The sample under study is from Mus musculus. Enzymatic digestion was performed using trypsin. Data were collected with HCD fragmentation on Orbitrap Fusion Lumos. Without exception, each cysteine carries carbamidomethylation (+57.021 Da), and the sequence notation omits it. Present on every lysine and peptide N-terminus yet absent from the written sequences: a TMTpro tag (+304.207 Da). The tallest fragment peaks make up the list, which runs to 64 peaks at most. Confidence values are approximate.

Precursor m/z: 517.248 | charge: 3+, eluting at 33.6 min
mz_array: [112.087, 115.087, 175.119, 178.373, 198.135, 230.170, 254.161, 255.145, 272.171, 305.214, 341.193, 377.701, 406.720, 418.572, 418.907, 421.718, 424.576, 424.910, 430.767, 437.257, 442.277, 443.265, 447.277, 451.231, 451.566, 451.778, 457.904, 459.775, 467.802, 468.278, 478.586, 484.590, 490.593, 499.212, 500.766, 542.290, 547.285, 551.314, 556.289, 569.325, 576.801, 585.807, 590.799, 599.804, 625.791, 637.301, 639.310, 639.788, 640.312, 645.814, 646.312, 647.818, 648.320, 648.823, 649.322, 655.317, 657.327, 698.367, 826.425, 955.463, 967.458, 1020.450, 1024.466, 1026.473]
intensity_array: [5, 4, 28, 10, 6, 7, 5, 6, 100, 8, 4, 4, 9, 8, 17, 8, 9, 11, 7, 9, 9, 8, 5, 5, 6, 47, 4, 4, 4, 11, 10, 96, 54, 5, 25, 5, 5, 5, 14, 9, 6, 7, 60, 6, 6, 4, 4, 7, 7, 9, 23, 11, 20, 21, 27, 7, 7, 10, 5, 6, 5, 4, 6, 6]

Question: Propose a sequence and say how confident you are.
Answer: YTEQERS[+79.9663]PR
Confidence in the match: almost certain

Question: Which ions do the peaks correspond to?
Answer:
175.119 → y1 +R
272.171 → y2 +P
468.278 → b1 +Y
569.325 → b2 +T
698.367 → b3 +E
826.425 → b4 +Q
955.463 → b5 +E
556.289 → b6(2+) +R
639.788 → b7(2+) +S[+79.9663]
254.161 → y2-18
255.145 → y2-17
341.193 → y3-98
377.701 → y6-98(2+)
551.314 → b2-18
547.285 → b6-18(2+)
590.799 → b7-98(2+)
484.590 → prec-98(3+)
112.087 → imm(R-17)
305.214 → cleaved tag

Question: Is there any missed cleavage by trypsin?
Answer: 1, on the C-terminal side of R6.

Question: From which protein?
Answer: Pre-mRNA-splicing factor CWC22 homolog (Cwc22, Q8C5N3), residues 32 to 40 (not unique: other genes encoding it, 1).

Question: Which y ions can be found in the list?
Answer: y1 and y2.

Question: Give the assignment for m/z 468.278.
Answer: The ion b1 gives the peak at m/z 468.278; it corresponds to the first residue (Y), charge 1+.